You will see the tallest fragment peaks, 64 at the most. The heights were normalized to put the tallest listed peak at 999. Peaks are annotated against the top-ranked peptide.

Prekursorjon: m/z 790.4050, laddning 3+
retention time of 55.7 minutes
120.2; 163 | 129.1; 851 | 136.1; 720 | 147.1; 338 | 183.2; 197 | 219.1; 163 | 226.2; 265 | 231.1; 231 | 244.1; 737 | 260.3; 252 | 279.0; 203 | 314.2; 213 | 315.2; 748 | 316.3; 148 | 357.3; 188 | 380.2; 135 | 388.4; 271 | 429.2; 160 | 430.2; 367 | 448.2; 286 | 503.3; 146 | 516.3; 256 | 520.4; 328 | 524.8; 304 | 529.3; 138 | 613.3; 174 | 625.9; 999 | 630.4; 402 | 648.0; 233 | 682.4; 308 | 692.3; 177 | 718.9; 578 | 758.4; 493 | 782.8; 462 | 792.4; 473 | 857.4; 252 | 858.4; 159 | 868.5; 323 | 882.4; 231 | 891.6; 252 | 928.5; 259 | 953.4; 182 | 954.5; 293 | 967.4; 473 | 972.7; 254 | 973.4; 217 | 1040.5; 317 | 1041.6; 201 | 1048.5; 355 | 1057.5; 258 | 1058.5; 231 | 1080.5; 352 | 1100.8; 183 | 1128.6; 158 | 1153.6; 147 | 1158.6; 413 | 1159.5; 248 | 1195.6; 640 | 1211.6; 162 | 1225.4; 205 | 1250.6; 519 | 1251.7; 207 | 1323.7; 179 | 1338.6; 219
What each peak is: y1 +K 147.1, y3 +PA 315.2, y4 +D 430.2, y5 +V 529.3, y6 +T 630.4, y7 +Q 758.4, y8 +V 857.4, y8²⁺ 429.2, y9 +A 928.5, y10 +E 1057.5, y11 +T 1158.6, y16²⁺ 882.4, b2 +DK 244.1, b9 1048.5, b9²⁺ 524.8, b10 +Y 1211.6, y1-H2O 129.1, y6-NH3 613.3, b2-H2O 226.2, a6 692.3, imm Y 136.1, y8+i 858.4, y11+i 1159.5
Match: DKPHEIINTYTEAVQTVDPAK
P(correct): 99%
Other candidates: none
Modified residues: none; Molecular formula: C104H165N27O36; Mass error: +0.9 ppm; Backbone bonds with an ion: 13 of 20; Protein match: Pre-mRNA-splicing factor SYF1 (xab2.L, A0JPH9); Protein positions: 360-380; Neutral mass: 2368.193 Da

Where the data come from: Sample: Xenopus laevis. Cleavage enzyme: trypsin. The fragmentation method was HCD, and the measurements were made on Orbitrap Fusion. Expect fragment mass errors of up to 0.5 m/z.